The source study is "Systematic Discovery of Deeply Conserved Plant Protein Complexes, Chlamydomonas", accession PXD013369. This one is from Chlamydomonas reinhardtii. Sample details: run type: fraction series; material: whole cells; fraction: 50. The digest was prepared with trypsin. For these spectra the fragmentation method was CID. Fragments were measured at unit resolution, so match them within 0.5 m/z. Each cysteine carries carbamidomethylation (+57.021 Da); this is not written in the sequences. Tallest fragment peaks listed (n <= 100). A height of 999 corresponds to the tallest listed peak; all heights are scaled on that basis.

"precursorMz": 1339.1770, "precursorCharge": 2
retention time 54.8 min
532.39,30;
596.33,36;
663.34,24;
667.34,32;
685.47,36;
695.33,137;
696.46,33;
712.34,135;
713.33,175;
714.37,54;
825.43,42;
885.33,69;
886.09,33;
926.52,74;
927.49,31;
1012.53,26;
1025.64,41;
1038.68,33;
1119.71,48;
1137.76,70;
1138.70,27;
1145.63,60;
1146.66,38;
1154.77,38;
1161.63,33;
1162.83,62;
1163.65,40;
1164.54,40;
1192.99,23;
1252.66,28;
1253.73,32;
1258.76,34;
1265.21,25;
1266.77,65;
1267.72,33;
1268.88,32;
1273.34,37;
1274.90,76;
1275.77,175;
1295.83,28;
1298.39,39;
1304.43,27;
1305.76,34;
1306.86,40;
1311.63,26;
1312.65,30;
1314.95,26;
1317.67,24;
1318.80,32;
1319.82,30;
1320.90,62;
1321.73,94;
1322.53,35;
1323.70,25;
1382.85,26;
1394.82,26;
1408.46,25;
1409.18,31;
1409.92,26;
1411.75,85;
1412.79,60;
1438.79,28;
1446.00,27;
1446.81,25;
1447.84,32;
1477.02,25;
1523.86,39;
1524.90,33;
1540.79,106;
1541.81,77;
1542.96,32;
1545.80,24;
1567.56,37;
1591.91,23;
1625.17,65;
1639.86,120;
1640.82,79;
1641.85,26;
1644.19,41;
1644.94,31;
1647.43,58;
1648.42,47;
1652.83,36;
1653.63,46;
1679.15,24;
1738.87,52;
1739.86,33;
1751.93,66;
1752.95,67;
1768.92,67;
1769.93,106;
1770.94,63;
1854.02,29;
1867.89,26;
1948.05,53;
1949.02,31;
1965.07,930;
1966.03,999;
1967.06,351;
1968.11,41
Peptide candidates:
1. HVLYTVPEVVEAGEEVTIYYNPR (prob. 0.99)
PTMs: none
Molecular formula: C123H185N29O38
Intensity explained: 42%
Cleavages seen: 12 of 22
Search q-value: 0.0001
Precursor neutral mass: 2676.339 Da
Stretches of unproven order: H1-V6, A12-G13, Y19-R23
Labelled peaks:
712.34  y5
825.43  y6
926.52  y7
1025.64  y8
1154.77  y9
1411.75  y12
1540.79  y13
1639.86  y14
1738.87  y15
1867.89  y16
1965.07  y17
713.33  b6
1038.68  b9
1266.77  b11
1394.82  b13
1523.86  b14
1652.83  b15
1751.93  b16
532.39  y4-NH3
695.33  y5-NH3
596.33  b5-H2O
1119.71  b10-H2O
685.47  a6
714.37  b6 M+1
927.49  y7 M+1
1267.72  b11 M+1
1412.79  y12 M+1
1524.90  b14 M+1
1541.81  y13 M+1
1640.82  y14 M+1
1653.63  b15 M+1
1739.86  y15 M+1
1752.95  b16 M+1